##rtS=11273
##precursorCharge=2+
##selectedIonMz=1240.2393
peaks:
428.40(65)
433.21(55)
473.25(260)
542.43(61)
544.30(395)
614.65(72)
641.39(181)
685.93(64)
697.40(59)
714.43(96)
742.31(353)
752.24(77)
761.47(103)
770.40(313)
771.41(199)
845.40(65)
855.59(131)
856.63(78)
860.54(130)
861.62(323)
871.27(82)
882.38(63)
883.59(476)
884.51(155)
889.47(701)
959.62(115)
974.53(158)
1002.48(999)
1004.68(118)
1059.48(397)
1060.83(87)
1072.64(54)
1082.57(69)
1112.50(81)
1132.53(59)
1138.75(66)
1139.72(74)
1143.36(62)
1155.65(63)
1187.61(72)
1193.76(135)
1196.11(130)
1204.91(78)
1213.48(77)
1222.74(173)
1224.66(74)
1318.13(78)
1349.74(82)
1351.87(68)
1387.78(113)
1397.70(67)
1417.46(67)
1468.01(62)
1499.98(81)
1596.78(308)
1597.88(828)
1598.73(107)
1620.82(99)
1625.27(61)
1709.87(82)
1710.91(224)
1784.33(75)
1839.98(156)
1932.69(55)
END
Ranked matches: {"[TMT6plex]-VVNVELPIEANLVWQLGK[TMT6plex]": "99%"}
PTMs: a TMT 6/10/11-plex tag on the N-terminus and a TMT 6/10/11-plex tag on K18 | Precursor error: +1.0 ppm | Backbone bonds with an ion: 11 of 17 | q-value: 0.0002 | Taxon: Homo sapiens | Precursor neutral mass: 2478.464 Da | Order not shown by the fragments: V1-V2, I8-E9, A10-N11, W14-L16, G17-K18
Interpreted peaks: 433.21 = y2, 860.54 = y5, 959.62 = y6, 1072.64 = y7, 1499.98 = y11, 1596.78 = y12, 1709.87 = y13, 428.40 = b2, 542.43 = b3, 641.39 = b4, 770.40 = b5, 883.59 = b6, 1222.74 = b9, 855.59 = a6 or y13^2, 771.41 = b5 iso1, 884.51 = b6 iso1

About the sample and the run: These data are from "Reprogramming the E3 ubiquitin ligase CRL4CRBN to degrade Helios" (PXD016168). Sample: Homo sapiens. Recorded for this sample: run type: fraction series; strain: Jurkat; material: cells; health: T-cell acute lymphoblastic leukemia cell line; time: 4 hours; tmt channels: vehicle (DMSO) x3, ALV1 1 µM, ALV2 1 µM; fraction: 1. Protein digestion was performed with trypsin. Data were collected with CID fragmentation on Orbitrap Fusion Lumos. Fragments were measured at unit resolution, so match them within 0.5 m/z.